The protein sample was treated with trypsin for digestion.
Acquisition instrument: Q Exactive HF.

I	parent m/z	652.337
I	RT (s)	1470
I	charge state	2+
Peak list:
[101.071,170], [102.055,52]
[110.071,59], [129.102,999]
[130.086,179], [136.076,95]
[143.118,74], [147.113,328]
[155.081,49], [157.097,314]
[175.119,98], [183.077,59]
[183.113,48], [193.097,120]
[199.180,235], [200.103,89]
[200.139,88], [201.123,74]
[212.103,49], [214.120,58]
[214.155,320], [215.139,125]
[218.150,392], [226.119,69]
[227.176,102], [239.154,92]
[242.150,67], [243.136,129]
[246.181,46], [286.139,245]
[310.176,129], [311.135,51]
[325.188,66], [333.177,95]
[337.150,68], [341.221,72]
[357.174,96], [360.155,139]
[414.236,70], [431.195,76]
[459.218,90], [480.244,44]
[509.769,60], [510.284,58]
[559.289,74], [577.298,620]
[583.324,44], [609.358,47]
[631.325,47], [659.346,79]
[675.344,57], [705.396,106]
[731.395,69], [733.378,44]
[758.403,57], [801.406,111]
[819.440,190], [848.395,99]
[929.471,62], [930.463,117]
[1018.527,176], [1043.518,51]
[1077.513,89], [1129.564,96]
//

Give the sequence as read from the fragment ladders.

At charge 2+, a precursor m/z of 652.337 gives a neutral mass of 1302.659 Da.

Starting from water plus a proton (19.018), the y series reads from the C-terminus:
y1 147.113: +128.095 = K
y2 218.150: +71.037 = A
y3 333.177: +115.027 = D
y4 480.244: +147.067 = F
y5 577.298: +97.054 = P
y6 705.396: +128.098 = K
y7 819.440: +114.044 = N
y9 1018.527: +199.087 = a gap consistent with A + Q
Going from the last y ion to the whole peptide (MH+): 285.14 = a gap consistent with E + R, or V + W

b ladder (N-terminus first), start = proton (1.007):
b 157.097: +156.090 = a gap consistent with R, or G + V
b 286.139: +129.042 = E
b 357.174: +71.035 = A

Across the two ladders, b 357.174 to the complement of y 819.440: 128.06 = Q

Reading, N- to C-terminus: [156.090]EAQNKPFDAK (unresolved stretches are given as masses).

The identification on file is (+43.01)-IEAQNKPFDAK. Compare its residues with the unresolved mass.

(+43.01)-I weighs 156.090, for the gap of 156.090.
Calculated mass 1302.657 Da; observed 1302.659 Da.

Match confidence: fairly high, 90%
Annotated peaks:
101.071: imm. Q
102.055: imm. E
129.102: a1
130.086: y1-NH3
147.113: y1
157.097: b1
200.103: internal-AQ
200.139: y2-H2O
201.123: y2-NH3
218.150: y2
286.139: b2
333.177: y3
357.174: b3
360.155: internal-PFD
431.195: internal-PFDA
480.244: y4
509.769: y9²⁺
559.289: y5-H2O
577.298: y5
705.396: y6
819.440: y7
930.463: y8-NH3
1018.527: y9
1129.564: y10-H2O